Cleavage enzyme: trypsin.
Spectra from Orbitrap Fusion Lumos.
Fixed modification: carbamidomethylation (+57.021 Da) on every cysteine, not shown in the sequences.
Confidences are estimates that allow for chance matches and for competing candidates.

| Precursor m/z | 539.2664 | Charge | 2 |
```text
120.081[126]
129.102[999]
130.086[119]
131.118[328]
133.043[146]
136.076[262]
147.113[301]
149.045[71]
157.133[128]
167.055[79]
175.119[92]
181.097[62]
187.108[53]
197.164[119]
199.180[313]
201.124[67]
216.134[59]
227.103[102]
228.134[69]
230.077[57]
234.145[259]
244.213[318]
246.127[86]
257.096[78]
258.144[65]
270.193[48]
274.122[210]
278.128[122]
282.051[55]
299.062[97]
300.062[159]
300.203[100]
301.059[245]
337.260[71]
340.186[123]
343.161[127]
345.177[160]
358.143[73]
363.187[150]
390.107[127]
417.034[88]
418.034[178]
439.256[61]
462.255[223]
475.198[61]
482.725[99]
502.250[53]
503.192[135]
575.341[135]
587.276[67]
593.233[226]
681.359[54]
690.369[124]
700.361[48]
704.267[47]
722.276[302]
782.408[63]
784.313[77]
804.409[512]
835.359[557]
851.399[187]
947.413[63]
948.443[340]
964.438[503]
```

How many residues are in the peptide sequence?
9 residues in total.

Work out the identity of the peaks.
{"147.113": "y1", "234.145": "y2", "363.187": "y3", "462.255": "y4", "575.341": "y5", "690.369": "y6", "804.409": "y7", "964.438": "y8", "482.725": "y8^2+", "274.122": "b2", "503.192": "b4", "129.102": "y1-H2O", "130.086": "y1-NH3", "216.134": "y2-H2O", "345.177": "y3-H2O", "947.413": "y8-NH3", "246.127": "a2", "475.198": "a4", "343.161": "internal NDI", "390.107": "internal CND", "133.043": "immonium C(cam)"}

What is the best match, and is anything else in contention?
#1 ICNDIVESK (99%)

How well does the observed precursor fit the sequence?
The theoretical m/z is 539.2659, which gives an error of +1.0 ppm.

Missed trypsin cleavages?
Zero.

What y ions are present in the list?
y1, y2, y3, y4, y5, y6, y7 and y8.